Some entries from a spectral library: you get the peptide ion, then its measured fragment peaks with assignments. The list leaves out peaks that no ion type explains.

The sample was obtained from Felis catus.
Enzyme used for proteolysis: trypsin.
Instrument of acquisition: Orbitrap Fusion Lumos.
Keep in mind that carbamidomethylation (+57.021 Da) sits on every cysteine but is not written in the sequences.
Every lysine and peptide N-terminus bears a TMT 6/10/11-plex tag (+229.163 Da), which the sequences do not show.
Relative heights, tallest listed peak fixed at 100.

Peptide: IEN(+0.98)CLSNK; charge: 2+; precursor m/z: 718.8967
230.171 100% tag ion
315.260 18% a1
343.255 17% b1
376.276 17% y1
444.303 4% a2
472.298 12% b2
490.319 10% y2
577.352 16% y3
587.325 30% b3
690.436 7% y4
709.896 5% precursor-H2O 2+
747.356 12% b4
832.447 6% a5
850.467 16% y5
860.443 10% b5
947.476 7% b6
965.496 7% y6
1061.516 7% b7
1094.537 13% y7
Confidence: 0.99

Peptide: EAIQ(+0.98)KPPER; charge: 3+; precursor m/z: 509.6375
175.119 77% y1
230.170 93% tag ion
331.217 12% a1
359.213 23% b1
428.267 27% y5 2+
430.250 30% b2
481.240 25% y4-NH3
498.268 31% y4
515.322 100% b5 2+
543.335 24% b3
584.850 36% y8 2+
672.378 23% b4
676.893 55% b8 2+
Confidence: 0.99

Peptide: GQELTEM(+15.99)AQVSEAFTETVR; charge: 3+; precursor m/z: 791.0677
101.071 8% imm. Q
102.055 14% imm. E
120.081 10% imm. F
175.119 24% y1
230.170 41% tag ion
375.235 12% y3
415.251 32% b2
544.294 81% b3
605.326 13% y5
657.379 44% b4
752.397 25% y6
758.425 43% b5
823.434 30% y7
887.469 30% b6
952.471 14% y8
1039.506 100% y9
1138.577 48% y10
Confidence: 0.90